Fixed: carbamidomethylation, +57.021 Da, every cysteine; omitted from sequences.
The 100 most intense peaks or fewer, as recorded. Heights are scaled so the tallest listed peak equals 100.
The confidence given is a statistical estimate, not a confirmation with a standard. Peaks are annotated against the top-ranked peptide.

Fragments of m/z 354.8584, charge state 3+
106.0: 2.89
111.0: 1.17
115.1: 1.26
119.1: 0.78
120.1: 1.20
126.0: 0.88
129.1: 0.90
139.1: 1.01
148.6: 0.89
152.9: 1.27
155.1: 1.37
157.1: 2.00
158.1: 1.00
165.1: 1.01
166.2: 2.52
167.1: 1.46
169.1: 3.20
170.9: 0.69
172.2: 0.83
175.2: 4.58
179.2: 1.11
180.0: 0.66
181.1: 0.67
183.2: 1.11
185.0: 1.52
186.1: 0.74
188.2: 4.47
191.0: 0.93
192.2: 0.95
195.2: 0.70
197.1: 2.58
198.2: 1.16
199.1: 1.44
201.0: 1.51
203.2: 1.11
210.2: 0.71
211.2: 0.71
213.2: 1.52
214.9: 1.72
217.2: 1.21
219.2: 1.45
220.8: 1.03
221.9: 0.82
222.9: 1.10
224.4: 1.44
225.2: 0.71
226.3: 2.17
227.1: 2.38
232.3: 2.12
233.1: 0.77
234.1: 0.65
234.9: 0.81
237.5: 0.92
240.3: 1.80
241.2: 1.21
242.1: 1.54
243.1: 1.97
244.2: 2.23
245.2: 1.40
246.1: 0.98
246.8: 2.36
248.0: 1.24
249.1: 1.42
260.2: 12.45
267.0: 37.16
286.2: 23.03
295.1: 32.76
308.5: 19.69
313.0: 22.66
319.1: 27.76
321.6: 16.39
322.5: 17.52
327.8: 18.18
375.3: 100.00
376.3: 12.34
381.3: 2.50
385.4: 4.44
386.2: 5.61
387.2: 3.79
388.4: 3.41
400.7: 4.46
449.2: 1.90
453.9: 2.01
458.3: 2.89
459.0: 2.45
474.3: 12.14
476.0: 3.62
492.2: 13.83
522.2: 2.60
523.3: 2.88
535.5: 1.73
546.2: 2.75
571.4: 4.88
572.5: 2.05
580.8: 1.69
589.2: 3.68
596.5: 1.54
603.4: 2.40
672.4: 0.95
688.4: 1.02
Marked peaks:
m/z 175.2: y1
m/z 375.3: y3
m/z 188.2: y3++
m/z 571.4: y5
m/z 458.3: y8++
m/z 492.2: b4
m/z 246.8: b4++
m/z 589.2: b5
m/z 295.1: b5++
m/z 327.8: y6-H2O++
m/z 286.2: y5++ or b5-H2O++
m/z 474.3: y4 or b4-H2O
m/z 376.3: y3 isotope
m/z 572.5: y5 isotope
Putative peptide: M(ox)DKTPVTVR (very strong)
Modified residues: oxidation on M1 | Elemental formula: C44H79N13O15S | Theoretical neutral mass: 1061.5539 Da | Precursor mass error: -0.5 ppm | Explained intensity: 46% | From protein: Replication initiation factor RepA (repA, Q84BM6) | Position in protein: 120-128 | Taxon: Bacillus subtilis | Precursor neutral mass: 1061.553 Da

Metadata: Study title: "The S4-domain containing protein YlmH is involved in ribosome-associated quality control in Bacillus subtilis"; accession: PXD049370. Organism: Bacillus subtilis subsp. subtilis str. 168. The sample: strain: 168; material: cells; medium: LB; extract: anti-FLAG affinity pull-down, in-gel tryptic digest. Digestion of the proteins employed trypsin. MS used: Q Exactive Plus. MS2 resolution: low (0.5 m/z tolerance).